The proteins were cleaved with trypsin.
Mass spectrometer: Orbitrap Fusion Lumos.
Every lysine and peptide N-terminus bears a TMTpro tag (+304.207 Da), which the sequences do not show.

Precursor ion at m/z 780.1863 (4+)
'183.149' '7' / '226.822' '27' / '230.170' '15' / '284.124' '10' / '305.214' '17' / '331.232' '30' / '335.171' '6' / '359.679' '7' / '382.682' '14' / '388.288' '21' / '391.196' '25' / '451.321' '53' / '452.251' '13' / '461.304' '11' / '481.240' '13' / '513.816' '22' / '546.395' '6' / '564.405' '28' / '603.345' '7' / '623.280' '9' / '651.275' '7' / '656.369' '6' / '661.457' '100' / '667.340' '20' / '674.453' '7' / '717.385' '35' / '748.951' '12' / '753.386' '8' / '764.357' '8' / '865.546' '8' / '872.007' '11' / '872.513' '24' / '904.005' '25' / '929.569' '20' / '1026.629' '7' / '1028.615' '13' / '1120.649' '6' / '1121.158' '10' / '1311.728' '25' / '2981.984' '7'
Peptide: M(ox)TNNPPSAQIKPGEYGFPLK
Confidence in the match: firm
Chemical formula: C123[13C]21H228N28[15N]6O39S; Error: +0.3 ppm; Cleavages seen: 10 of 19; Order not shown by the fragments: T2-N3, N4-P5, P6-I10, P12-E14, G16-F17
Matched peaks: 661.457 = y3 | 451.321 = y1 | 717.385 = b4-64 | 331.232 = y3^2 | 564.405 = y2 | 904.005 = b11^2 | 1311.728 = y9 | 872.513 = y10^2 | 667.340 = b3 | 929.569 = internal-PSAQIK | 305.214 = tag ion | 452.251 = b1 | 481.240 = internal-PPSAQ | 1028.615 = y6 | 1121.158 = y15^2+i | 284.124 = internal-PGE | 764.357 = b4-17 | 865.546 = y5 | 651.275 = internal-PGEYGF | 603.345 = b3-64 | 674.453 = internal-QIK | 546.395 = y2-18 | 1120.649 = y15^2 | 656.369 = y9^2